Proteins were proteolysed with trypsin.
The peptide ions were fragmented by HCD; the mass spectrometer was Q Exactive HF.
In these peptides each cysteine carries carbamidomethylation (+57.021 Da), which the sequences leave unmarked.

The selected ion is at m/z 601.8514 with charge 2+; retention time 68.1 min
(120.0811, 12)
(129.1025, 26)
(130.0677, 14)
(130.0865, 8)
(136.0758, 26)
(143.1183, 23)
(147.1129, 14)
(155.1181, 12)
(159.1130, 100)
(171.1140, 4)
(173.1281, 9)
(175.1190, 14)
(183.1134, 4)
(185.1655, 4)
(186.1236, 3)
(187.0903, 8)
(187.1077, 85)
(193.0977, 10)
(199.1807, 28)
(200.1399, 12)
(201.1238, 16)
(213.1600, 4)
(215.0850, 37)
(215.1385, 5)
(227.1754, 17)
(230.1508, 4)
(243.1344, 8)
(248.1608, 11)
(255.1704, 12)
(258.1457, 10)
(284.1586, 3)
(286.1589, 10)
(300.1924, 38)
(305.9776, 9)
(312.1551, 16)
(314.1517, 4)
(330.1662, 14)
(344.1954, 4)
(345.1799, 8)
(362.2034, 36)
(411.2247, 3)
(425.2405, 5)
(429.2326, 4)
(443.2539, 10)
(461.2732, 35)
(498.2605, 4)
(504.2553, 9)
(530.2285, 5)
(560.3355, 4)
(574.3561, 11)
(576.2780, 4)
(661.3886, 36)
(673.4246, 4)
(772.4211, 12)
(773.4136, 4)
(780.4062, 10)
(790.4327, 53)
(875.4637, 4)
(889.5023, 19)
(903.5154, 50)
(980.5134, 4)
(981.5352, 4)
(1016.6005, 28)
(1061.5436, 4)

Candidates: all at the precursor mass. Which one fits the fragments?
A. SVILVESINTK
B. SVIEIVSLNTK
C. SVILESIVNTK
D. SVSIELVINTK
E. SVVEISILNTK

Selected: C, SVILESIVNTK.

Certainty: 99%
Fragment matches:
y(1): 147.1129
y(2): 248.1608
y(3): 362.2034
y(4): 461.2732
y(5): 574.3561
y(6): 661.3886
y(7): 790.4327
y(8): 903.5154
y(9): 1016.6005
b(2): 187.1077
b(3): 300.1924
y(1)-H2O: 129.1025
y(1)-NH3: 130.0865
y(2)-H2O: 230.1508
y(3)-H2O: 344.1954
y(3)-NH3: 345.1799
y(7)-H2O: 772.4211
a(2): 159.1130
internal SI-CO: 173.1281
internal SI-H2O: 183.1134
internal VI-CO: 185.1655
internal IL-CO: 199.1807
internal SI: 201.1238
internal VI: 213.1600
internal LE-CO: 215.1385
internal IL: 227.1754
internal LE: 243.1344
internal LES-H2O: 312.1551
internal LES: 330.1662
internal ESIV: 429.2326
internal ILES: 443.2539